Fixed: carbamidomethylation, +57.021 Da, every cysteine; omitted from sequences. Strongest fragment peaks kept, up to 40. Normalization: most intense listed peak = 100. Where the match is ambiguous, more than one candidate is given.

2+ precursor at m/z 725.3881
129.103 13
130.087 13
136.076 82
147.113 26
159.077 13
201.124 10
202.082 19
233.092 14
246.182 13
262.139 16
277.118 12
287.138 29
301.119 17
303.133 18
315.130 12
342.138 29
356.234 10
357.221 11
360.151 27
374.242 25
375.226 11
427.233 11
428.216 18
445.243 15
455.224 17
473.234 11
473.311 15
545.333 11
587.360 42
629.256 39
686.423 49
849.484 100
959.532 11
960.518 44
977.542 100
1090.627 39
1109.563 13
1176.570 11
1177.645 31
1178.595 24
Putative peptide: ASNSLQYVNVQVK
Estimated probability: 99%
Elemental formula: C63H104N18O21
Theoretical neutral mass: 1448.7623 Da
Share of listed intensity explained: 72%
Taxon: Aspergillus oryzae
Measured neutral mass: 1448.762 Da
Residues the ladder does not order: A1-S2
Interpreted peaks:
147.113: y1 +K
246.182: y2 +V
374.242: y3 +Q
473.311: y4 +V
587.360: y5 +N
686.423: y6 +V
849.484: y7 +Y
977.542: y8 +Q
1090.627: y9 +L
1177.645: y10 +S
159.077: b2 +AS
360.151: b4 +NS
473.234: b5 +L
129.103: y1-18
130.087: y1-17
960.518: y8-17
342.138: b4-18
455.224: b5-18
445.243: a5
201.124: int(SL)
202.082: int(SN)
136.076: Imm-Y

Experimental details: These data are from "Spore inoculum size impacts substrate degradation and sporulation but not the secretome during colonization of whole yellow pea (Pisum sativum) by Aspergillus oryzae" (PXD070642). Organisms in this study: Lathyrus oleraceus and Aspergillus oryzae RIB40. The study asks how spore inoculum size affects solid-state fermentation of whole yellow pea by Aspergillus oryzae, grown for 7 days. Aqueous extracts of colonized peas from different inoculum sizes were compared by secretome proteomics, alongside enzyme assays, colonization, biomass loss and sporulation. Recorded for this sample: material: aqueous extract of colonized pea; time: 7 days; medium: whole yellow pea (solid-state fermentation). The proteins had been digested by trypsin. Recorded on Orbitrap Exploris 480.